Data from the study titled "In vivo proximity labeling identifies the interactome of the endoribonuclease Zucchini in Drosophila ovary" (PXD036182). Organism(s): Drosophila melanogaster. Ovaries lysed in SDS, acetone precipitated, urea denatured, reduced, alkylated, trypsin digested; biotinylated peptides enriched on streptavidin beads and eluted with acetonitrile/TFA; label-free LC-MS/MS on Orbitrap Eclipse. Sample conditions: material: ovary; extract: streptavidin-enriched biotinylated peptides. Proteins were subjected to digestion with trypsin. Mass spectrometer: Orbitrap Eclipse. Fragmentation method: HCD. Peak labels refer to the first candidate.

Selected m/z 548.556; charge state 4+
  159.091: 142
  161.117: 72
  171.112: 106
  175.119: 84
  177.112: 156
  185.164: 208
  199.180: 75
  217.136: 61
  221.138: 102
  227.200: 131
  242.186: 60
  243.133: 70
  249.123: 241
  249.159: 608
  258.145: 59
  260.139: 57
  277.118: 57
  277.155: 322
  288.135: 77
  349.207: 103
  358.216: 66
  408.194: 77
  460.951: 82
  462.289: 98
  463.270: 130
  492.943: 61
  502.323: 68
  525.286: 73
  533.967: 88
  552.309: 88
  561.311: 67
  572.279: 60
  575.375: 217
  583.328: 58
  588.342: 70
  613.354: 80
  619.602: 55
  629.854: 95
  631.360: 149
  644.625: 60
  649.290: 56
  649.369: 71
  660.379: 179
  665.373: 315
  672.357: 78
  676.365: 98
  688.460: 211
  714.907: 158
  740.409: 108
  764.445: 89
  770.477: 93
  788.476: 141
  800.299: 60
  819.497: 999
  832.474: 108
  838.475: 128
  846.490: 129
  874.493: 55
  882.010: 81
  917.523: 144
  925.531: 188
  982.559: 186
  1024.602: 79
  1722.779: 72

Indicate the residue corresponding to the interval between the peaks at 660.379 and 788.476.
Gap of 128.097 observed, consistent with residue mass 128.095 for lysine (K).

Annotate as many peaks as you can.
171.112 -> b2; 175.119 -> y1; 463.270 -> y8^2; 561.311 -> y5; 629.854 -> y11^2; 660.379 -> y6; 665.373 -> y12^2; 714.907 -> y13^2; 764.445 -> y14^2; 788.476 -> y7; 925.531 -> y8; 1024.602 -> y9

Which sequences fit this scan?
VATGSTFVVAYAVHKVFAPAR
Est. probability: 99%
Other possibilities: none